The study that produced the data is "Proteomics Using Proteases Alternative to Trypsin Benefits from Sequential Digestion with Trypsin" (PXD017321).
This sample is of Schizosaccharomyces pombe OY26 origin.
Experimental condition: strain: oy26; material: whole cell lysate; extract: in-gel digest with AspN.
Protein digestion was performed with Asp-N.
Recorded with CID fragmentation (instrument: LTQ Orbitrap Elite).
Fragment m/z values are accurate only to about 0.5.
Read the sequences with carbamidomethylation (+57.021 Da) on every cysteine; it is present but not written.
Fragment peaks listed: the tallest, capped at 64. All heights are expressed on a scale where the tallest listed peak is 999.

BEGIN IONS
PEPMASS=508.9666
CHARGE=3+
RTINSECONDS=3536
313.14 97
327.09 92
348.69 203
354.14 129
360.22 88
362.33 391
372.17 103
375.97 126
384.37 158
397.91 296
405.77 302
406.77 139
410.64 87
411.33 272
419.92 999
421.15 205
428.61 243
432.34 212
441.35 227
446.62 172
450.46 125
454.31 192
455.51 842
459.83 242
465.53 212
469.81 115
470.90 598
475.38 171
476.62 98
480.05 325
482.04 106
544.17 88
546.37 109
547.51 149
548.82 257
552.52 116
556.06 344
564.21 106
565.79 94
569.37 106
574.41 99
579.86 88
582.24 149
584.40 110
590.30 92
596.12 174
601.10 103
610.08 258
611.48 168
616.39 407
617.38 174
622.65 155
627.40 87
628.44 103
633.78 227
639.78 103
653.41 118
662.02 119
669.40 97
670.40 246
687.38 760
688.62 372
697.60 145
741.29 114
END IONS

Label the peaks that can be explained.
384.37 b7^2+ | 419.92 b8^2+ | 432.34 y4 | 455.51 b9^2+ | 470.90 y14^3+ | 547.51 b11^2+ | 611.48 b12^2+ | 616.39 y6 | 617.38 y6 isotope | 662.02 b13^2+ | 670.40 b6 | 687.38 y7 | 697.60 b14^2+

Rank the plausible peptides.
DGKRVNPAAIAKTAL
Match confidence: almost certain, 99%

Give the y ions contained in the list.
y4, y6, y7 and y14.

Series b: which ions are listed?
b6, b7, b8, b9, b11, b12, b13 and b14.

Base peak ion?
The ion at m/z 419.92 is b8^2+, corresponding to the first 8 residues (DGKRVNPA), charge 2+.